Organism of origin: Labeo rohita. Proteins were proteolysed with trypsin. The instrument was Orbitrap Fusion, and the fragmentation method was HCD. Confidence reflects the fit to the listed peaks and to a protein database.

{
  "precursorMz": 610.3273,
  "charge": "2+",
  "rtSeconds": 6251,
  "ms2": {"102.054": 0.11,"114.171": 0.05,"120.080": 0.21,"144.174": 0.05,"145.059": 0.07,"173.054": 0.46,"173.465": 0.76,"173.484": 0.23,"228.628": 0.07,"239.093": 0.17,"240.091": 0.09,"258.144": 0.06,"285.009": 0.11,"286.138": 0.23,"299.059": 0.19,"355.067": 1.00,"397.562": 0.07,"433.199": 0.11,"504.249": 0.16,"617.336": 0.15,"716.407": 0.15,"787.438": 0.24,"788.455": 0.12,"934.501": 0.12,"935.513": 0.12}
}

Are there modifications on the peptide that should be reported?
Yes. What should be reported: carbamylation on the N-terminus.

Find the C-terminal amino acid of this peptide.
That is lysine (K).

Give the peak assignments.
b1 = 173.054; y7 = 787.438; b2 = 286.138; F immonium = 120.080; b4 = 504.249; y5 = 617.336; b6 = 716.407; y8 = 934.501; b3 = 433.199; E immonium = 102.054; a1 = 145.059; a2 = 258.144

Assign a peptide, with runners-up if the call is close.
(carb)-ELFAVLNGWK (0.90)

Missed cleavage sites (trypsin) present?
No missed cleavages.

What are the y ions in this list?
y5, y7 and y8.

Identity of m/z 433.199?
m/z: 433.199 | Ion: b3 | Description: the first 3 residues (ELF), charge 1+